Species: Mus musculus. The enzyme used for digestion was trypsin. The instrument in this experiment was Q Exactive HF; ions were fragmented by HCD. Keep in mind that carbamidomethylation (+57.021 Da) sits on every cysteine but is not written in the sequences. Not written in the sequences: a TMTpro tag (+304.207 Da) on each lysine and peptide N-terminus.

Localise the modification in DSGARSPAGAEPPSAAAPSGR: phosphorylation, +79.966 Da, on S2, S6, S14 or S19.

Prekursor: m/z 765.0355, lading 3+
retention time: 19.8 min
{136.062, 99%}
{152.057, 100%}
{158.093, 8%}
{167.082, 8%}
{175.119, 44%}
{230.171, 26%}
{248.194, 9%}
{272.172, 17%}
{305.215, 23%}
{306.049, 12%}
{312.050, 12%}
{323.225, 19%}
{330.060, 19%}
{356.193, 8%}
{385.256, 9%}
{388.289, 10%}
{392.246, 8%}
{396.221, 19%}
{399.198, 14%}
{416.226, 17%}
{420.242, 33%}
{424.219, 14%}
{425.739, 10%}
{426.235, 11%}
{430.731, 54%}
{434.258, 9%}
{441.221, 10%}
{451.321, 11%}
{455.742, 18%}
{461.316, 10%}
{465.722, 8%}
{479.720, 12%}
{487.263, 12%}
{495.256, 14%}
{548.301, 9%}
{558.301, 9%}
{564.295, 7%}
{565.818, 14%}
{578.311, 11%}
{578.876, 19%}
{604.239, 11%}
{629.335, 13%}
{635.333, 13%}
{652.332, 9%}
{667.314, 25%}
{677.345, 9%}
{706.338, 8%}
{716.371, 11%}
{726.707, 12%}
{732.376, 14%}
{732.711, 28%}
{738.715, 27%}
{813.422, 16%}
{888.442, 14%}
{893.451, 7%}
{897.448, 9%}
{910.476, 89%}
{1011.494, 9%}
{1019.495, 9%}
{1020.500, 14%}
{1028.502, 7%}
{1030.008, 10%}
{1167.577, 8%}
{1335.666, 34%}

What is seen for b5^2+ at 396.221, b3 at 564.295 and b4 at 635.333 fits S6 and does not fit S2. Ion(s) y10^2+ at 455.742, y10 at 910.476 and y15 at 1335.666: match for S6, no match for S14. Evidence: y10^2+ at 455.742, y10 at 910.476 and y15 at 1335.666. Fits S6. Does not fit S19. Assigned site S6: DSGARS[Phospho]PAGAEPPSAAAPSGR.

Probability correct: 0.99
Peak annotations:
mz,ion
910.476,y10
430.731,b6-H3PO4^2+
175.119,y1
1335.666,y15
420.242,b1
732.711,prec-H3PO4^3+ 13C
305.215,whole tag
396.221,b5^2+
455.742,y10^2+
416.226,y4
813.422,y9
732.376,prec-H3PO4^3+
399.198,y4-NH3
424.219,internal PPSAA
495.256,internal PPSAAA
888.442,y20-H3PO4^2+
629.335,y7
635.333,b4
487.263,y5
479.720,b6^2+
716.371,y8
558.301,y6
158.093,y1-NH3
1167.577,y13
392.246,a1
893.451,y10-NH3
564.295,b3